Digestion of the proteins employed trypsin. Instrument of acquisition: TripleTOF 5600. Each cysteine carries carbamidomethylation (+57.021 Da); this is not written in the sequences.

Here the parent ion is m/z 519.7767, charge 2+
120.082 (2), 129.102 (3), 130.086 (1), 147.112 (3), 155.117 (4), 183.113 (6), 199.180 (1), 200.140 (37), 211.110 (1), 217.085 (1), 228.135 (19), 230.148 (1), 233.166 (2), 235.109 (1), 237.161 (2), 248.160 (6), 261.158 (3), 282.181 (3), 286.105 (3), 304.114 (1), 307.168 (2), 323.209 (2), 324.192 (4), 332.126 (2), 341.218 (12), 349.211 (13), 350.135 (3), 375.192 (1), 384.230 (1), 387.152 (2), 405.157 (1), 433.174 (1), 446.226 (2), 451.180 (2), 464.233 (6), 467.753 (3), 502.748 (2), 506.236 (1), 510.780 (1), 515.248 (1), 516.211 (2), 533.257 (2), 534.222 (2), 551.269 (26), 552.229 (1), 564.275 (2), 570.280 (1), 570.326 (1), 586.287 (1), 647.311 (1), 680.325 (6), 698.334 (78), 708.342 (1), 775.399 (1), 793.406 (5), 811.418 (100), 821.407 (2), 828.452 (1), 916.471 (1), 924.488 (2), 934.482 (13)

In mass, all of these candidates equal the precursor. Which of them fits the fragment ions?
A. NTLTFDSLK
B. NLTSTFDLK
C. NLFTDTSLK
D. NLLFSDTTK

Selected: D, NLLFSDTTK.

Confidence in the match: 0.99
Peaks accounted for: [(811.418, "y7"), (698.334, "y6"), (200.140, "a2"), (551.269, "y5"), (228.135, "b2"), (349.211, "y3"), (341.218, "b3"), (680.325, "y6-18"), (464.233, "y4"), (248.160, "y2"), (793.406, "y7-18"), (324.192, "b3-17"), (261.158, "internal LF"), (286.105, "internal SDT-18"), (129.102, "y1-18"), (147.112, "y1"), (350.135, "internal FSD"), (120.082, "F immonium"), (533.257, "y5-18"), (332.126, "internal FSD-18"), (323.209, "b3-18"), (233.166, "internal LF-28"), (451.180, "internal FSDT"), (924.488, "y8"), (446.226, "y4-18"), (304.114, "internal SDT"), (130.086, "y1-17"), (235.109, "internal FS"), (230.148, "y2-18"), (211.110, "b2-17"), (510.780, "p-18^2")]